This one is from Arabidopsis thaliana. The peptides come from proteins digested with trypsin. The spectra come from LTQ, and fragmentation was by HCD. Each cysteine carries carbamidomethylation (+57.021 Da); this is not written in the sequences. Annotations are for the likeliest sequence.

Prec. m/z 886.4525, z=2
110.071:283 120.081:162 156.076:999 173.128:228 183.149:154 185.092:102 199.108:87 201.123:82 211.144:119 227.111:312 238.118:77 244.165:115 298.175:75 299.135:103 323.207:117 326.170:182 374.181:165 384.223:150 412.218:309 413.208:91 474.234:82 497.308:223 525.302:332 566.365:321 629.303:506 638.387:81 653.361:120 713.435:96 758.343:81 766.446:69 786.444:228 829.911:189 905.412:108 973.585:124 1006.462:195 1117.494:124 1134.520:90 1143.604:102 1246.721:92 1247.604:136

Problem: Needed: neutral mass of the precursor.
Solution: With 1.00728 as the proton mass, (m/z − 1.00728) × 2 = 1770.890 Da.

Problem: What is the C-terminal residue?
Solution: Residue: histidine (H).

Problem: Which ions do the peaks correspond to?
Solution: {"imm(H)": 110.071, "imm(F)": 120.081, "y1+": 156.076, "a2+": 183.149, "int. PS": 185.092, "b2+": 211.144, "y2+": 227.111, "b3+": 298.175, "int. PSGG": 299.135, "y3+": 374.181, "a5+": 384.223, "b5+": 412.218, "int. PSAFA": 474.234, "a6+": 497.308, "b6+": 525.302, "y6+": 629.303, "b7+": 638.387, "y7+": 758.343, "b8+": 766.446, "y16++": 829.911, "y8+": 905.412, "y9+": 1006.462, "y10-NH3+": 1117.494, "y10+": 1134.520, "b11+": 1143.604, "y11+": 1247.604}

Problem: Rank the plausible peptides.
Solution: IPSGGLLQTFEPSAFAH
Conf.: confident, 99%

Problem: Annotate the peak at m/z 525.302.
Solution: m/z: 525.302 | Ion: b6+ | Description: the first 6 residues (IPSGGL), charge 1+

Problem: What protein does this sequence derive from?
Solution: Leucine-rich repeat protein FLOR 1 (FLR1, Q9LH52), residues 297 to 313; the same sequence is also encoded elsewhere (other genes: 1).

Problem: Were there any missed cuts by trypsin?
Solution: None were missed.

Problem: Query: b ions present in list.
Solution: b2, b3, b5, b6, b7, b8 and b11.